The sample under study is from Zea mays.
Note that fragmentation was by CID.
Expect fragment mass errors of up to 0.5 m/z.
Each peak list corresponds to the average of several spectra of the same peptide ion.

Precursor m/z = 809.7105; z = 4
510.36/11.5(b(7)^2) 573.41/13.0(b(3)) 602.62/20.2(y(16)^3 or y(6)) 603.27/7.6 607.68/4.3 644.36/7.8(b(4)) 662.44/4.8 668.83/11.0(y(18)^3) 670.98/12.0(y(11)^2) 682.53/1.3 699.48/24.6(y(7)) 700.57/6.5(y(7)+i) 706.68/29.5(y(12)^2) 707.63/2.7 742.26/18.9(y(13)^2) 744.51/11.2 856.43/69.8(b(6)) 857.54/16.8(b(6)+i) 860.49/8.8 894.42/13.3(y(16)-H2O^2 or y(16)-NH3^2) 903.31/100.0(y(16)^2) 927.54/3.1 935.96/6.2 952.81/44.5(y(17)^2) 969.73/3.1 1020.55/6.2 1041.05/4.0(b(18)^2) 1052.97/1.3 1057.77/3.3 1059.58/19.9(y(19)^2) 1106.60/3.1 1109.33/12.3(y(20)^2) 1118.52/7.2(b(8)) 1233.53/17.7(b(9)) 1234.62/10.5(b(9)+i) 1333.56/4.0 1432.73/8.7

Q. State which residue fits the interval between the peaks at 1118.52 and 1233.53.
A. The residue mass of aspartate (D) is 115.03, which matches the gap of 115.01.

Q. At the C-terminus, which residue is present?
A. The residue is arginine (R).

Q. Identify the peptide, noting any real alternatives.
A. [TMT6plex]-LDDAVLYVDVVHANAAQGVK[TMT6plex]PLVGSAR 99%

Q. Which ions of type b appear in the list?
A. b3, b4, b6, b7, b8, b9 and b18.